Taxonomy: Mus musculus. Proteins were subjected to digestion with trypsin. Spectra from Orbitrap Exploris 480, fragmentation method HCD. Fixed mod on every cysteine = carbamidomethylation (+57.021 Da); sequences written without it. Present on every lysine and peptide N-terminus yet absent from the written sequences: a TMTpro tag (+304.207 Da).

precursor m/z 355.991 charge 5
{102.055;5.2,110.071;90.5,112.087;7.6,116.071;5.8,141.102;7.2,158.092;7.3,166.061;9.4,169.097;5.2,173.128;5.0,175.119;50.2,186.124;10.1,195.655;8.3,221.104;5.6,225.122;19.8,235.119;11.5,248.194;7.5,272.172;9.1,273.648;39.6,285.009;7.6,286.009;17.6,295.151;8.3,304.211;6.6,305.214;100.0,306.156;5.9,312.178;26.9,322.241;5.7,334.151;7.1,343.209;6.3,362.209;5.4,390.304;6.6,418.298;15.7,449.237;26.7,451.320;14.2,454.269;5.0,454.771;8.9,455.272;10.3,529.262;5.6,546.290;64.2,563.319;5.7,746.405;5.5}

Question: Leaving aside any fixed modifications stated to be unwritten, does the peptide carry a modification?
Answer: Yes. On the peptide: oxidation on M5.

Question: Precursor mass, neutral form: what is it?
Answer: Mass (neutral) 1774.919 Da, computed as (m/z − 1.00728) × 5.

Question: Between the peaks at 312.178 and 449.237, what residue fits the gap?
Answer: With a residue mass of 137.059, histidine (H) matches the gap of 137.059.

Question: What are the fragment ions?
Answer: 175.119 [y1 +R], 312.178 [y2 +H], 449.237 [y3 +H], 225.122 [y3++], 546.290 [y4 +P], 273.648 [y4++], 746.405 [y6 +SI], 418.298 [b1 +L], 158.092 [y1-NH3], 295.151 [y2-NH3], 529.262 [y4-NH3], 390.304 [a1], 235.119 [internal PH], 110.071 [Imm-H], 112.087 [Imm-R-NH3], 305.214 [cleaved tag]

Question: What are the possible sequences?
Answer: LNVHM(ox)DSIPHHR, 99%

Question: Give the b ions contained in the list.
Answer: b1.

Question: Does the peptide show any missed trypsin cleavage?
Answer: None were missed.

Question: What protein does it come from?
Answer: Thioredoxin reductase-like selenoprotein T (Selenot, P62342), residues 183 to 194.

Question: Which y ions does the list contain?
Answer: y1, y2, y3, y4 and y6.